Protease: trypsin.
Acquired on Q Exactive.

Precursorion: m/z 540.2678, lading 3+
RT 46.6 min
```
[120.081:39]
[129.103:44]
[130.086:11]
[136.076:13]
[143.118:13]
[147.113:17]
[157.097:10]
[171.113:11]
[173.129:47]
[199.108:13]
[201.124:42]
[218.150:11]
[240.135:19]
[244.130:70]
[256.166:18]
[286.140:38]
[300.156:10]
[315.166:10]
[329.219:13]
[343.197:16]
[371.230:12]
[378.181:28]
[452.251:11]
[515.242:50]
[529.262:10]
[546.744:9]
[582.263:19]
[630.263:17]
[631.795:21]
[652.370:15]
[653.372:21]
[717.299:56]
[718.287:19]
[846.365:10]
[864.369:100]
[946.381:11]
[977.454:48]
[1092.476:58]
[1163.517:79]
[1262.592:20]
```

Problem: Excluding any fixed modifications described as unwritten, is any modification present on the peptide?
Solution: Yes. To be listed: carbamidomethylation on C13.

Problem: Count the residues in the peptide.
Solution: 15 residues.

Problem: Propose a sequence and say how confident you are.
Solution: ISGVVADIFSDHC[Carbamidomethyl]AK
Reliability: secure

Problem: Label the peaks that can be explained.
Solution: 147.113 is y1+, 218.150 is y2+, 378.181 is y3+, 515.242 is y4+, 630.263 is y5+, 717.299 is y6+, 864.369 is y7+, 977.454 is y8+, 1092.476 is y9+, 546.744 is y9++, 1163.517 is y10+, 582.263 is y10++, 1262.592 is y11+, 631.795 is y11++, 201.124 is b2+, 129.103 is y1-H2O+, 130.086 is y1-NH3+, 846.365 is y7-H2O+, 240.135 is b3-H2O+, 173.129 is a2+, 143.118 is int(VA-CO), 157.097 is int(GV), 171.113 is int(VA), 244.130 is int(SGV), 256.166 is int(GVV), 286.140 is int(VAD), 300.156 is int(ADI), 343.197 is int(SGVV), 120.081 is imm F

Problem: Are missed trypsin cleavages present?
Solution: The peptide contains none.

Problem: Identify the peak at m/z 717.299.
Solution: The peak at m/z 717.299 is the ion y6+, which here means the last 6 residues (SDHCAK), charge 1+.

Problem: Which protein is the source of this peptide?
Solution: Uncharacterized protein (MDCFG202_LOCUS218648, A0A9N8WRY1, Gibberella zeae), residues 77 to 91 (other genes whose proteins hold it: 1).

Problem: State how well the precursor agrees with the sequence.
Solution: Since the calculated m/z is 540.2680, the error works out to -0.3 ppm.